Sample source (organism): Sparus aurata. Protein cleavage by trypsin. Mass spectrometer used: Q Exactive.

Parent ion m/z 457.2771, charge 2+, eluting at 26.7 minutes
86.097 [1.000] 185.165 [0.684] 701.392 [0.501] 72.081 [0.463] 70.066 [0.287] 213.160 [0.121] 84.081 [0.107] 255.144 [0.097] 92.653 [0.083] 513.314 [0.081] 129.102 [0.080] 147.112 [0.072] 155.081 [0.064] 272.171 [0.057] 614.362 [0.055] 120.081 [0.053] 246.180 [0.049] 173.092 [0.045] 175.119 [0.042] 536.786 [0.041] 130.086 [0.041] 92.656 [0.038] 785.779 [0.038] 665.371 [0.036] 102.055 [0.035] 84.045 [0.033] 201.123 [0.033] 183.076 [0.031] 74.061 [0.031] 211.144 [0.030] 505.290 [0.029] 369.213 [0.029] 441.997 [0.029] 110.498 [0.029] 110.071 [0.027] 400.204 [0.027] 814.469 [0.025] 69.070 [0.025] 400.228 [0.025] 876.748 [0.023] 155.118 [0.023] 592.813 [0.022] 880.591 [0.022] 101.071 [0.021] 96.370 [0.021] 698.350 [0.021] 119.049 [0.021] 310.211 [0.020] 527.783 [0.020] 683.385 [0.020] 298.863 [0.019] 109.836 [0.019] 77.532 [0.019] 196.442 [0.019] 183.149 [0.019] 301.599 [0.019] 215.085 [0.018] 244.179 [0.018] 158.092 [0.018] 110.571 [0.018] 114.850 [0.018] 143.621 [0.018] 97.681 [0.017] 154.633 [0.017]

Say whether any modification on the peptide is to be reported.
No, none.

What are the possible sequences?
VISTIQPR
Probability: 99%
Other possibilities: none

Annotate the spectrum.
imm(P) = 70.066, imm(V) = 72.081, imm(T) = 74.061, imm(Q-17) = 84.045, imm(L/I) = 86.097, imm(Q) = 101.071, y1-17 = 158.092, y1 = 175.119, a2 = 185.165, int(IS) = 201.123, b2 = 213.160, y2-17 = 255.144, y2 = 272.171, y3 = 400.228, y4 = 513.314, y5 = 614.362, y6-18 = 683.385, y6 = 701.392, y7 = 814.469

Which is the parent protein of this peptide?
Envoplakin-like (LOC115575925, A0A671TZM8), residues 805 to 812.

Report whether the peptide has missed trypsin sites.
None were missed.

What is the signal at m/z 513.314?
What appears at m/z 513.314 is y4, namely the last 4 residues (IQPR), charge 1+.